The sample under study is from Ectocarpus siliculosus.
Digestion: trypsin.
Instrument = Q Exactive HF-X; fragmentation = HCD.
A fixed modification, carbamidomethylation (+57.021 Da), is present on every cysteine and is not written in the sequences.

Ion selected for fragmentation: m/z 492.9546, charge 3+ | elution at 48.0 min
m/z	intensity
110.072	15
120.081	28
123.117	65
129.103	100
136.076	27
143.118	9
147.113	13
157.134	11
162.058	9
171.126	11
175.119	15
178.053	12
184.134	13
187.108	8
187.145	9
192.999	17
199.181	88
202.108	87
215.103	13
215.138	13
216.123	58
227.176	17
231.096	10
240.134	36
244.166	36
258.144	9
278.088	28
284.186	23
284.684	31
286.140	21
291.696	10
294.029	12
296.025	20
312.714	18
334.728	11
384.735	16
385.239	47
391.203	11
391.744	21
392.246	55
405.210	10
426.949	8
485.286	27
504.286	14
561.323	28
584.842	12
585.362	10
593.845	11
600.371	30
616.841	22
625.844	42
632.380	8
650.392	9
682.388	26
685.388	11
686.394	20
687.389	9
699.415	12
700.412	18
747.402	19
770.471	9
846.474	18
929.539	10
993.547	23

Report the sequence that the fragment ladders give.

The precursor m/z of 492.9546 at charge 3+ translates to a neutral mass of 1475.842 Da.

Stepping through the y ions from the C-terminus, beginning from water plus a proton (19.018):
y1 147.113: +128.095 = K
y2 244.166: +97.053 = P
y3 391.203: +147.037 = M(+15.99)
y4 504.286: +113.083 = L/I
y5 632.380: +128.094 = K
y6 747.402: +115.022 = D
y7 846.474: +99.072 = V
y8 993.547: +147.073 = F
Intact peptide (MH+) less the final y ion: 483.30 = a gap of unknown composition

From these steps alone: [483.30 Da]FVDKLM[Oxidation]PK. Any L could be I.

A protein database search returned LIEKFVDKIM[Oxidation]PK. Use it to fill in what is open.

483.30 Da is LIEK, whose residues add up to 483.306.
Its calculated mass is 1475.842 Da, and the precursor gives 1475.842.

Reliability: confident, 99%
Assigned peaks: {"120.081": "immonium F", "129.103": "y(1)-H2O+", "147.113": "y(1)+", "199.181": "a(2)+", "227.176": "b(2)+", "244.166": "y(2)+", "391.203": "y(3)+", "504.286": "y(4)+", "561.323": "y(9)++", "593.845": "y(10)-CH4SO++", "616.841": "y(10)-H2O++", "625.844": "y(10)++", "632.380": "y(5)+", "650.392": "y(11)-CH4SO++", "682.388": "y(11)++", "747.402": "y(6)+", "846.474": "y(7)+", "993.547": "y(8)+"}